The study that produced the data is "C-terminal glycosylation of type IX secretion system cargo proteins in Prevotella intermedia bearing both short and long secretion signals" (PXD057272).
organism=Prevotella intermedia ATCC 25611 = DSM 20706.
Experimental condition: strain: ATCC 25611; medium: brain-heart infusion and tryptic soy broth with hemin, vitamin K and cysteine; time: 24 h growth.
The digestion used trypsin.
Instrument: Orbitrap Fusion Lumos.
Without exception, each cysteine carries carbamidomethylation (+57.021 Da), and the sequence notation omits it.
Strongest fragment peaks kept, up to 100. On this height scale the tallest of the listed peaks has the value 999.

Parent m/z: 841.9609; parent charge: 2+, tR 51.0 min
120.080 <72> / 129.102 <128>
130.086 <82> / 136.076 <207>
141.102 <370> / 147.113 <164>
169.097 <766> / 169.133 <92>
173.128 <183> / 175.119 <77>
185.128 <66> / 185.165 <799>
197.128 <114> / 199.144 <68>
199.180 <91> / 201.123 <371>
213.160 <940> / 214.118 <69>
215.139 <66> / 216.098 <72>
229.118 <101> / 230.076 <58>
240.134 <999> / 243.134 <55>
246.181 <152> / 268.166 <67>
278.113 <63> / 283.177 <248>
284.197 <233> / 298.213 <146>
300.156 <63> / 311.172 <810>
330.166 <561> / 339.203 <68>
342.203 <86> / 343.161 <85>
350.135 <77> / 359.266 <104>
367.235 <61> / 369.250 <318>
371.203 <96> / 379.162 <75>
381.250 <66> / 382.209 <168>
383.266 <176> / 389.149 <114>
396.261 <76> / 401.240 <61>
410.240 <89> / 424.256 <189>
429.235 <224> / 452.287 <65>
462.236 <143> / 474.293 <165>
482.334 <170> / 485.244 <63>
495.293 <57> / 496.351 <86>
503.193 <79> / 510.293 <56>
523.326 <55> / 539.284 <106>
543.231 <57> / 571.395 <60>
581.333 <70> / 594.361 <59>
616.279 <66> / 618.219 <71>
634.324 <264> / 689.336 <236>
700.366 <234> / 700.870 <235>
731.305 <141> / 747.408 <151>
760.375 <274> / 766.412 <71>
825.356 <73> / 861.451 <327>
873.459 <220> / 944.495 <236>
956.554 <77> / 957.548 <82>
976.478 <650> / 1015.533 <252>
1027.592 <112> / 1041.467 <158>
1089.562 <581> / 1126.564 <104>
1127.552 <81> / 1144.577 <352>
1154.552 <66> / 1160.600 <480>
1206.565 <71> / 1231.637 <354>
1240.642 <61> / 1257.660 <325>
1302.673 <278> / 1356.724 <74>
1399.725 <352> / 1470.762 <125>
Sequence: VIAPAAAIDNLCDLVK
Confidence: very strong, 99%
Modified residues: only the fixed ones | Calculated monoisotopic mass: 1681.9073 Da | Cleavages seen: 14 of 15 | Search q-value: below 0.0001 | Order taken from the database: V1-I2
Assigned peaks: 129.102 y_1-H2O, 130.086 y_1-NH3, 147.113 y_1, 185.165 a_2, 213.160 b_2, 214.118 internal AAA, 240.134 internal APA, 246.181 y_2, 284.197 b_3, 300.156 internal AID, 311.172 internal APAA, 343.161 internal IDN, 359.266 y_3, 381.250 b_4, 389.149 internal LCD, 424.256 internal PAAAI, 452.287 b_5, 474.293 y_4, 503.193 internal DNLC, 523.326 b_6, 539.284 internal PAAAID, 594.361 b_7, 634.324 y_5, 700.366 y_13++, 700.870 y_13++ M+1, 747.408 y_6, 861.451 y_7, 976.478 y_8, 1089.562 y_9, 1160.600 y_10, 1231.637 y_11, 1302.673 y_12, 1399.725 y_13, 1470.762 y_14
Likely co-fragmented peptide: LLDEGQAGDNVGLLLR [z=2] - 175.119 y_1, 342.203 b_3, 571.395 y_5, 956.554 y_9, 1027.592 y_10